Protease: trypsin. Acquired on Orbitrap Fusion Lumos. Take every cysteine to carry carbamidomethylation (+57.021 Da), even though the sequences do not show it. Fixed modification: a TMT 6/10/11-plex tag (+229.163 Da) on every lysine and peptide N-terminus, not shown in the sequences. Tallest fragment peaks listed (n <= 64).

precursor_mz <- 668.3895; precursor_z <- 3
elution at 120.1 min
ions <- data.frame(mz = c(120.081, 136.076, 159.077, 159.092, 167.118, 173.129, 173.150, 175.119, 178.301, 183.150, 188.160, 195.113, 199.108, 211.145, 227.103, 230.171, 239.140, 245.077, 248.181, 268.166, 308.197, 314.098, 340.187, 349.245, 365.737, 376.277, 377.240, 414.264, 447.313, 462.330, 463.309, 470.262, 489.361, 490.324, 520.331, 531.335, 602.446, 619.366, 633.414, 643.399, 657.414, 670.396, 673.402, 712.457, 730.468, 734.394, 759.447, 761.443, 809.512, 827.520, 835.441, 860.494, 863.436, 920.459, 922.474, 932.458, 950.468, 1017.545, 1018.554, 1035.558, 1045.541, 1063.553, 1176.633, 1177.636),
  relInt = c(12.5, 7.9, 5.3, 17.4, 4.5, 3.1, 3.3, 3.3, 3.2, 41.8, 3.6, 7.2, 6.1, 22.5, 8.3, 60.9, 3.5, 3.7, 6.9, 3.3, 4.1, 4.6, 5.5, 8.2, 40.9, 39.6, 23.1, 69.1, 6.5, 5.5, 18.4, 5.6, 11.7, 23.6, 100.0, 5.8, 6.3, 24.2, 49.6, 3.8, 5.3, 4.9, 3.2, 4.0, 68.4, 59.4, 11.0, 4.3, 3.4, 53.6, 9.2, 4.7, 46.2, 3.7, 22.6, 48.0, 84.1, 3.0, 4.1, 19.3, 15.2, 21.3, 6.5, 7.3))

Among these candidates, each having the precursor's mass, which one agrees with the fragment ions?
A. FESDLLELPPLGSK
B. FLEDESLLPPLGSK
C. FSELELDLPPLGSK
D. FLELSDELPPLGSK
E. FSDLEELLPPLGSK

FLEDESLLPPLGSK, choice B. Matching b and y ions: 11 for A, 16 for B, 12 for C, 13 for D and 12 for E.

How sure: confident
Fragment annotation: y1 376.277, y2 463.309, y3 520.331, y4 633.414, y5 730.468, y5++ 365.737, y6 827.520, y6++ 414.264, b1 377.240, b2 490.324, b3 619.366, b4 734.394, b5 863.436, b6 950.468, b7 1063.553, b8 1176.633, y5-H2O 712.457, y6-H2O 809.512, b6-H2O 932.458, b7-H2O 1045.541, a1 349.245, a2 462.330, a5 835.441, a6 922.474, a7 1035.558, int. PP-CO 167.118, int. LP-CO 183.150, int. PP 195.113, int. LP 211.145, int. ED 245.077, int. PLG 268.166, int. LPP 308.197, immonium F 120.081, tag ion 230.171, b8 isotope 1177.636